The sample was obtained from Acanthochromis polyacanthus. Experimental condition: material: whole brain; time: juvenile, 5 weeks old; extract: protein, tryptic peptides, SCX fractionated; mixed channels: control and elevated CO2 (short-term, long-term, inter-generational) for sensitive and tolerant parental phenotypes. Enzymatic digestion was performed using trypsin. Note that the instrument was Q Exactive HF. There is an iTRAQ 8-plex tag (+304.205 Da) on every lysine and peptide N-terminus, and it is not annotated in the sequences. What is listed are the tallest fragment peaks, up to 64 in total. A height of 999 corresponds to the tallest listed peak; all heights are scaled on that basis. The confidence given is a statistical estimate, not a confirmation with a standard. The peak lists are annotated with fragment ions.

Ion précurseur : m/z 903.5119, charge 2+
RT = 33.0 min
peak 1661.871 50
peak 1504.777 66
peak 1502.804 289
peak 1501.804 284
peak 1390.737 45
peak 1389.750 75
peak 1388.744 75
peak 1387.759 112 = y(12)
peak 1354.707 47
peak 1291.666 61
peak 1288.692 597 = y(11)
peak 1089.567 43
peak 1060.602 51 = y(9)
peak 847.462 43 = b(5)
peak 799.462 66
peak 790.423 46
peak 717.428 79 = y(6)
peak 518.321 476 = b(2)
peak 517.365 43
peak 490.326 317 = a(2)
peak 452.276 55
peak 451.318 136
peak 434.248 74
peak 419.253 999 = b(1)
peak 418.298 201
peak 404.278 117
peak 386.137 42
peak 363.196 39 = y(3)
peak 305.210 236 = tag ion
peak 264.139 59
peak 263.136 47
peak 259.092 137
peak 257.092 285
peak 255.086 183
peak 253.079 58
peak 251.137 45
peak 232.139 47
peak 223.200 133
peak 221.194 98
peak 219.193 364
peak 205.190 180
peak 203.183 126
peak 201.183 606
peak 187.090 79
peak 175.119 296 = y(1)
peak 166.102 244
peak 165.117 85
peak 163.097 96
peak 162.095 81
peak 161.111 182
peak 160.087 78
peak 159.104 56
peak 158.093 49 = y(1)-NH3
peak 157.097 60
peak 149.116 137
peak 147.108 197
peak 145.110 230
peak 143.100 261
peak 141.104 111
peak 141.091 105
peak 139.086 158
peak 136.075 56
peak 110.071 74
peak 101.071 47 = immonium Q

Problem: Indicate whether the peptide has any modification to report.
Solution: No, there is none to report.

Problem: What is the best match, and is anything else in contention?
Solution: NVPMTLELLQSTR (confidence 0.99)

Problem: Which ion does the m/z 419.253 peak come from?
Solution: The annotation at m/z 419.253 is b(1), which stands for the first residue (N), charge 1+.

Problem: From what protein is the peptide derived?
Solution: Transcription elongation factor (A0A3Q1F7H2), residues 37 to 49.

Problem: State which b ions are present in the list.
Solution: b1, b2 and b5.

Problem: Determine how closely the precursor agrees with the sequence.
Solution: The theoretical value, m/z 903.5085, yields a relative error of +3.8 ppm.